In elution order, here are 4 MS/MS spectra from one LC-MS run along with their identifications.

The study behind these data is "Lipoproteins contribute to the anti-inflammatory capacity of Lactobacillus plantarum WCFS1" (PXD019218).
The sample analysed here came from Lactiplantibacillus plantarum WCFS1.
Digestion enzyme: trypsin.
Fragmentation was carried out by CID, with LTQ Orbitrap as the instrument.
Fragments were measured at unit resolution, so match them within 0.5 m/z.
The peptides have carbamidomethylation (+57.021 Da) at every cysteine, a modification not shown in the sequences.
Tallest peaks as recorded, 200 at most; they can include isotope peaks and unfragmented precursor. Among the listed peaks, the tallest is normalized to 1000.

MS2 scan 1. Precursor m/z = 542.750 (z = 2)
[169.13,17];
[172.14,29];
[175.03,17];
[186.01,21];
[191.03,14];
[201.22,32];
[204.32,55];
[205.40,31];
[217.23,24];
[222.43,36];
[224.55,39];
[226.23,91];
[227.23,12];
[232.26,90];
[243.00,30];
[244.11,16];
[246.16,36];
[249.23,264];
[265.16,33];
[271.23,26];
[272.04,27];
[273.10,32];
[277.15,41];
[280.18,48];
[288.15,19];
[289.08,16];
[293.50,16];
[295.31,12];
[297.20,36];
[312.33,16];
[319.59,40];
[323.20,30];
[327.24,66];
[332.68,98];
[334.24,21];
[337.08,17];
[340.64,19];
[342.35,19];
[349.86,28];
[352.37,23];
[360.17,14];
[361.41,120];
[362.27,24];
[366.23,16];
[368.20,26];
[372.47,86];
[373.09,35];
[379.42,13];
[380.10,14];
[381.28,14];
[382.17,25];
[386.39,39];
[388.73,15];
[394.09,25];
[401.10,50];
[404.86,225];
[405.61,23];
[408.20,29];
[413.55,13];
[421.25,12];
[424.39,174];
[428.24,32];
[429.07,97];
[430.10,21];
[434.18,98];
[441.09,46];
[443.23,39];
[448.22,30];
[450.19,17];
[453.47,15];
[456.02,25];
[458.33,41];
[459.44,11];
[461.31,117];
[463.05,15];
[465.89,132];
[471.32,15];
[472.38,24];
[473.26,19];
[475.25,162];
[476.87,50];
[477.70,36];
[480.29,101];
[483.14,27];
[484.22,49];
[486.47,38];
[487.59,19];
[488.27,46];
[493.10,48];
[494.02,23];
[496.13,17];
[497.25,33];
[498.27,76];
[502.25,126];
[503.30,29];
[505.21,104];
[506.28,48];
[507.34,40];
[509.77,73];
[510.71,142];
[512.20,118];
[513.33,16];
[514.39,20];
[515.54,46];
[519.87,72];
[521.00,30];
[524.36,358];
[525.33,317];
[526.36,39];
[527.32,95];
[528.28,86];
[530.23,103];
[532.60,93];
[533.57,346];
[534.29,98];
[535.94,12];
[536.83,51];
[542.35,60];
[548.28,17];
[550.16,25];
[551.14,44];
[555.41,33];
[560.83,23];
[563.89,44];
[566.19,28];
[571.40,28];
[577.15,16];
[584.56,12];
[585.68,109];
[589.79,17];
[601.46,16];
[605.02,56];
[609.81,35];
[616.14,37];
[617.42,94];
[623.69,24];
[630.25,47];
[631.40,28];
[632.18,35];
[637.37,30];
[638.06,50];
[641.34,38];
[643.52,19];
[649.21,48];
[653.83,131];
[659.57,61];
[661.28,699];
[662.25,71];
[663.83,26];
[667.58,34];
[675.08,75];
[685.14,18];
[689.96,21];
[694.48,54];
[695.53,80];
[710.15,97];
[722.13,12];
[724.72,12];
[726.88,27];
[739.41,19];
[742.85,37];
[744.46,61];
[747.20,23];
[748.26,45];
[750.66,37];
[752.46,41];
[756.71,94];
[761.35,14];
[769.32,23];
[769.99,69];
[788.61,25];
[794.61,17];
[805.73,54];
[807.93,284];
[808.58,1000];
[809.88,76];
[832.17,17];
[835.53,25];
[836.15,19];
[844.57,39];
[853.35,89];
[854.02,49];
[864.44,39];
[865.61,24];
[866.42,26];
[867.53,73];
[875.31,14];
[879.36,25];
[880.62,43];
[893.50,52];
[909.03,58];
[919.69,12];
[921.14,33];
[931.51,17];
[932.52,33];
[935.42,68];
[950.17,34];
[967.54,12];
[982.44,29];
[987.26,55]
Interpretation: YIM(ox)WNEGR - very strong
Bonds covered: 6 of 7; From protein: Lipoprotein (lp_1812, F9UPF5); Location: 204-211
Peak identities: [(232.26, "y2"), (249.23, "a2"), (361.41, "y3"), (362.27, "y3 iso1"), (404.86, "y6 2+"), (424.39, "b3"), (461.31, "y7 2+"), (475.25, "y4"), (533.57, "parent-H2O 2+"), (661.28, "y5"), (662.25, "y5 iso1"), (808.58, "y6"), (853.35, "b6")]

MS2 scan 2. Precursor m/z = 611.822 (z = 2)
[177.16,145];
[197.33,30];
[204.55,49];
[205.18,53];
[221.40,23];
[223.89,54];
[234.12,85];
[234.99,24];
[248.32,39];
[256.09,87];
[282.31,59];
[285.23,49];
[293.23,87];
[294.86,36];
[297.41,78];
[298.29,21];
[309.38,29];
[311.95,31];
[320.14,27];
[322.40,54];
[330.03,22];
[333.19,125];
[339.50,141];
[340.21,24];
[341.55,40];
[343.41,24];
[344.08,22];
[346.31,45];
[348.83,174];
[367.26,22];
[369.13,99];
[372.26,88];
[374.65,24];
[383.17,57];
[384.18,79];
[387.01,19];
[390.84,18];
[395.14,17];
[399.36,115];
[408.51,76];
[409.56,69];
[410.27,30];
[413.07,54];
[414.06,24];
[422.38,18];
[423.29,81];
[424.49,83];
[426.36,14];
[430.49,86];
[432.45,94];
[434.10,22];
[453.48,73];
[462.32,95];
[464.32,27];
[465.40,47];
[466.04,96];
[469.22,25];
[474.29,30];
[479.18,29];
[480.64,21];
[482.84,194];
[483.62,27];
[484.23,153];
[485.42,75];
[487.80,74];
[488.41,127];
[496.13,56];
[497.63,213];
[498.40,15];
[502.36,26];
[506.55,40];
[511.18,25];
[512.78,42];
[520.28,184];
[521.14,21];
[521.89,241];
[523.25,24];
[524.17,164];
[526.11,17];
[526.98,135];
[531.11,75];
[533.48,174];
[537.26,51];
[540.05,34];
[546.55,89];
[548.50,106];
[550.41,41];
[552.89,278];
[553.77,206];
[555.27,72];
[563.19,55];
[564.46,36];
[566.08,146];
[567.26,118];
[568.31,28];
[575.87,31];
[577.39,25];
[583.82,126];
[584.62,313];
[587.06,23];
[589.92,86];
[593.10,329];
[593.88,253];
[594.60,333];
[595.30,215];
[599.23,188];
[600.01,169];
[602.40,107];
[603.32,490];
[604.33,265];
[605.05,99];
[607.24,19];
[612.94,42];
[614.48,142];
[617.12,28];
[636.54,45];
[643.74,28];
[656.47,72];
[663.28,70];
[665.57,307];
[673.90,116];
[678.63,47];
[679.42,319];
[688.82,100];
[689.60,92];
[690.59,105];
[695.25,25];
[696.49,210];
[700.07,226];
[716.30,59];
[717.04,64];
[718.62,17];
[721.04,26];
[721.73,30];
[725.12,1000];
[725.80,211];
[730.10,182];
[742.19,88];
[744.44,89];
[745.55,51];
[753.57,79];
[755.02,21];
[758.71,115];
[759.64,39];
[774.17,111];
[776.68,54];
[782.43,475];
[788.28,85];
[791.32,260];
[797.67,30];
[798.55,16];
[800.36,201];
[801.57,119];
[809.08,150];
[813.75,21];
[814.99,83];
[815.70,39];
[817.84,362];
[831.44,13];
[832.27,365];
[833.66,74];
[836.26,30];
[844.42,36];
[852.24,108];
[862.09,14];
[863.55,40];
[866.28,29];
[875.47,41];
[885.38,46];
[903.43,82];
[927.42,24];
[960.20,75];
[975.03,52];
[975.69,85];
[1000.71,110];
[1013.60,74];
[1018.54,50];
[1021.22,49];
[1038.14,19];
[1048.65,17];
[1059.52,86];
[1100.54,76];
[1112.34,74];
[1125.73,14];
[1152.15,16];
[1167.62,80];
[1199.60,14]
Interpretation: GFDADIATALTK - strong
Bonds covered: 5 of 11; From protein: Glutamine ABC transporter, substrate binding protein (glnH1, F9UM85); Location: 68-79
Peak identities: [(177.16, "a2"), (205.18, "b2"), (320.14, "b3"), (432.45, "y4"), (533.48, "y5"), (791.32, "b8"), (832.27, "y8"), (844.42, "b9-H2O"), (903.43, "y9"), (1018.54, "y10")]

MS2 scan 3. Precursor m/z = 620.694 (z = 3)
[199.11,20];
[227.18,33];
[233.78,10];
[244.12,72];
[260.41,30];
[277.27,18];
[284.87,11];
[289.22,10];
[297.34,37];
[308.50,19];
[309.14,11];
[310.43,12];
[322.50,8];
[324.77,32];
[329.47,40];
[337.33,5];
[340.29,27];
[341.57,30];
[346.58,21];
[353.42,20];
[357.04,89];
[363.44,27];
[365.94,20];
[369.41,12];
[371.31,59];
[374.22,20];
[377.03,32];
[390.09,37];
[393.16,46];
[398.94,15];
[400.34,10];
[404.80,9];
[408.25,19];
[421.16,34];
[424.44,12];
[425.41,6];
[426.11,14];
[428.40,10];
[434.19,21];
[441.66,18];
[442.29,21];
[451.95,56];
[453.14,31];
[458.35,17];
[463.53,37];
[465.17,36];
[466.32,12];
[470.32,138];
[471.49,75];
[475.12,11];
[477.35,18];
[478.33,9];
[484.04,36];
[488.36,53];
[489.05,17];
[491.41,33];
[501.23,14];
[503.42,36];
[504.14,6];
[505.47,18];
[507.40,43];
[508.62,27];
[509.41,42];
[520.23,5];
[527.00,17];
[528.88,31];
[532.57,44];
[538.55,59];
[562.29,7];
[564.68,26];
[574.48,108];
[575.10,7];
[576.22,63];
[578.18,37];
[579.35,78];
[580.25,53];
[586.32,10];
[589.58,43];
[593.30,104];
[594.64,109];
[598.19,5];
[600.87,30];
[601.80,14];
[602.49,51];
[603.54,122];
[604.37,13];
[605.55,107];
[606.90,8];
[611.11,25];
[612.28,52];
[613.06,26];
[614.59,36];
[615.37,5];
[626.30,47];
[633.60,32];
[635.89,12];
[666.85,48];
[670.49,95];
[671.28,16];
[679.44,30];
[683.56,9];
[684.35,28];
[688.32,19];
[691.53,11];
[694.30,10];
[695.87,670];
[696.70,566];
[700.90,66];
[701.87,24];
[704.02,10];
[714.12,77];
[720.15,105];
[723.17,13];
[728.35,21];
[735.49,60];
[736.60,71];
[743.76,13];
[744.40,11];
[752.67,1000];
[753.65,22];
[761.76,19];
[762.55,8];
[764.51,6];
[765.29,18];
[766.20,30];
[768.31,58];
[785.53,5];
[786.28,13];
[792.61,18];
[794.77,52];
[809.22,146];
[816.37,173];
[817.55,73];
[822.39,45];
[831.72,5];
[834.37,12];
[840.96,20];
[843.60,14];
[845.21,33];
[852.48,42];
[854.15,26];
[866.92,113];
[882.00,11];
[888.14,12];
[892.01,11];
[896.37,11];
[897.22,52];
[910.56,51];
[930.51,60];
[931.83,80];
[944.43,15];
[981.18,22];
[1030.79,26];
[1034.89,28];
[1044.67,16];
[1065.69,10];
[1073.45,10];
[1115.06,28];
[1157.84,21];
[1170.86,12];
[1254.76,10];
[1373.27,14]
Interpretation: AGDILYAKVINQALTAAK - very strong
Bonds covered: 7 of 17; From protein: Acyltransferase (lp_0925, F9UMC4); Location: 591-608
Peak identities: [(244.12, "b3"), (357.04, "b4"), (470.32, "b5"), (503.42, "y5"), (574.48, "y6"), (670.49, "b13-H2O 2+"), (679.44, "b13 2+"), (695.87, "y13 2+"), (752.67, "y14 2+"), (809.22, "y15 2+"), (816.37, "y8"), (817.55, "y8 iso1"), (866.92, "y16 2+")]

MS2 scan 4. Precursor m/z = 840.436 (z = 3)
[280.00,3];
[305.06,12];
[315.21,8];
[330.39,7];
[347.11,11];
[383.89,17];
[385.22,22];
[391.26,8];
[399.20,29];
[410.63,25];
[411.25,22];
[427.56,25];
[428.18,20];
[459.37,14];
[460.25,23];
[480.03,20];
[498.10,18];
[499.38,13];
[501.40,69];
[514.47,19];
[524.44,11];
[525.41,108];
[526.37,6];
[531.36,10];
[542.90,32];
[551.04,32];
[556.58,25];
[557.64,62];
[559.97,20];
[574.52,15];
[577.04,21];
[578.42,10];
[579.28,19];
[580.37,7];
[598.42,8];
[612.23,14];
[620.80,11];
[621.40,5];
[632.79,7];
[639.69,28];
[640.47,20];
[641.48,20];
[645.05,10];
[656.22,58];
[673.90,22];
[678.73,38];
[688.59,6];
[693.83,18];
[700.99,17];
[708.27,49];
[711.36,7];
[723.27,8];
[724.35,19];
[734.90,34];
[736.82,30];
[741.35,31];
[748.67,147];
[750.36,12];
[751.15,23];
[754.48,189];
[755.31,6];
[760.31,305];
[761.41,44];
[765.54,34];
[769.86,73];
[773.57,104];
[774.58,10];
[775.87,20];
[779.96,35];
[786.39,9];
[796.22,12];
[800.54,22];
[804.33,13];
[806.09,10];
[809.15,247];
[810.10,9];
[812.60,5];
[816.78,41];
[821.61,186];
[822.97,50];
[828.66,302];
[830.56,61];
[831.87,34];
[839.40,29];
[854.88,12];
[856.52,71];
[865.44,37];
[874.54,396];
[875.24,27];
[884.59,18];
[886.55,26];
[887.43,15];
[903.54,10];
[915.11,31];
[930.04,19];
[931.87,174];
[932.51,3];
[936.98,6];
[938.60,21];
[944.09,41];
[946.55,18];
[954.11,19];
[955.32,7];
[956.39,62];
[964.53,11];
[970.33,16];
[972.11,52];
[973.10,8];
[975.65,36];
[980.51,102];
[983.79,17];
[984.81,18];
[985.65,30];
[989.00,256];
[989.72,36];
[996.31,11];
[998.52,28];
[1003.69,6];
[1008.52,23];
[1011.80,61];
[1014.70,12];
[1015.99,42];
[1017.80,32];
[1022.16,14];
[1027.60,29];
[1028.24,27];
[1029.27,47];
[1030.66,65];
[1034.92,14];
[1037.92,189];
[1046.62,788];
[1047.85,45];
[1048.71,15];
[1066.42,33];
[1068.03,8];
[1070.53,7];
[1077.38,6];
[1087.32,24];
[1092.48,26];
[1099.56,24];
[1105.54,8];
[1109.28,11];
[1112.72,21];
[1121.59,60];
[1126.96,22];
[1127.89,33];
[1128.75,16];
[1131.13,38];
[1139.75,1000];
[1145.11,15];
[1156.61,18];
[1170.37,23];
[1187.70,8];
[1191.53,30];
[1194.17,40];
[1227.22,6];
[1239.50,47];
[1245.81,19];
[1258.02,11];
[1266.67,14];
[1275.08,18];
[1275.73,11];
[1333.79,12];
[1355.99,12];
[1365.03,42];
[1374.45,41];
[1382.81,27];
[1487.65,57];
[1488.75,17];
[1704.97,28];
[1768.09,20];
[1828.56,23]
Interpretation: QIWDNDMSDSTVLQNVVSKVLK - very strong
Bonds covered: 8 of 21; From protein: Foldase protein PrsA 1 (prsA1, Q88X05); Location: 249-270
Peak identities: [(411.25, "b3-NH3"), (525.41, "b4-H2O"), (526.37, "b4-H2O iso1"), (760.31, "y20 3+"), (765.54, "y14 2+"), (809.15, "y15 2+"), (874.54, "b15 2+ or y16 2+"), (886.55, "y8"), (887.43, "y8 iso1"), (931.87, "y17 2+"), (980.51, "y18-NH3 2+ or y18-H2O 2+"), (989.00, "y18 2+"), (1037.92, "y19-H2O 2+ or y19-NH3 2+"), (1046.62, "y19 2+"), (1127.89, "y10"), (1128.75, "y10 iso1"), (1139.75, "y20 2+"), (1487.65, "b13-H2O"), (1488.75, "b13-H2O iso1")]